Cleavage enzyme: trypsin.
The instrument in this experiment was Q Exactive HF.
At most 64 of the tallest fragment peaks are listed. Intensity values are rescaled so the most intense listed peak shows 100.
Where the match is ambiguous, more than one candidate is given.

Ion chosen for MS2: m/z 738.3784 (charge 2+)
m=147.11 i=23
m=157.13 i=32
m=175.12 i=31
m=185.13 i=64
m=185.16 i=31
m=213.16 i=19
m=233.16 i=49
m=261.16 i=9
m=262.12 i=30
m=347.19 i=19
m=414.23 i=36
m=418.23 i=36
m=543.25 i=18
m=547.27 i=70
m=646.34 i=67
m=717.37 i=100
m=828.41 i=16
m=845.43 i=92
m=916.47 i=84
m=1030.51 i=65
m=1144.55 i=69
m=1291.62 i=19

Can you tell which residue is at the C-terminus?
That is lysine (K).

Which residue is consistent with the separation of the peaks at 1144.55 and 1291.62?
Gap 147.07: phenylalanine (F), residue mass 147.07.

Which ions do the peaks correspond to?
y1+ +K at 147.11 | y3+ +AE at 347.19 | y4+ +A at 418.23 | y5+ +E at 547.27 | y6+ +V at 646.34 | y7+ +A at 717.37 | y8+ +Q at 845.43 | y9+ +A at 916.47 | y10+ +N at 1030.51 | y11+ +N at 1144.55 | y12+ +F at 1291.62 | b2+ +IA at 185.13 | y8-NH3+ at 828.41 | b5-NH3+ at 543.25 | a2+ at 157.13 | FN internal at 262.12

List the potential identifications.
IAFNNAQAVEAAEK
Conf.: near certain